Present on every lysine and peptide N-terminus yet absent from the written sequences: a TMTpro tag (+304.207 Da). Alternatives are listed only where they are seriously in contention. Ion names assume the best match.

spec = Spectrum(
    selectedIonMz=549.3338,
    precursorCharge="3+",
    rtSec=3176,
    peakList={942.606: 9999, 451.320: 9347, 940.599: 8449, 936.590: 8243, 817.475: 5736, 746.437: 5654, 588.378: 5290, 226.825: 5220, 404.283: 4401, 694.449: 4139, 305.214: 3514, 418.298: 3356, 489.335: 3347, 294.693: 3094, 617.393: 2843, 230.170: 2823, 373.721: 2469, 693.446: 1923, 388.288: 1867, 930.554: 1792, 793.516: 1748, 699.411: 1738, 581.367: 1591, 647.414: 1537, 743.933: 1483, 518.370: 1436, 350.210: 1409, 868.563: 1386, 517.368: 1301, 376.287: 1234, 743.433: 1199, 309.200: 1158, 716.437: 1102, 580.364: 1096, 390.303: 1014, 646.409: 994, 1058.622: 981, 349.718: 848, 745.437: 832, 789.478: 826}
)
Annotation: y2^2+ (294.693), tag ion (305.214), y3-NH3^2+ (350.210), a1 (390.303), b1 (418.298), y1 (451.320), b2 (489.335), y2 (588.378), b3 (617.393), y3-NH3 (699.411), y3 (716.437), b4 (746.437), a5 (789.478), b5 (817.475), b6 (930.554), b7 (1058.622)
Candidate: IAQEALQHK (99%)
Calculated monoisotopic mass: 1644.9808 Da | Share of listed intensity explained: 43% | Bonds covered: 8 of 8 | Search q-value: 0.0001 | Precursor neutral mass: 1644.980 Da

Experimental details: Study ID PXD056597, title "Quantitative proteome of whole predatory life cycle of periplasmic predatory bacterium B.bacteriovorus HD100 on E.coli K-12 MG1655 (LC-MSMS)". The sample derives from Bdellovibrio bacteriovorus HD100. Sample details: strain: HD100 and K-12 MG1655; material: cell pellet; genotype: wild type; medium: Ca/HEPES buffer. The digestion used trypsin. Measured on Orbitrap Fusion Lumos.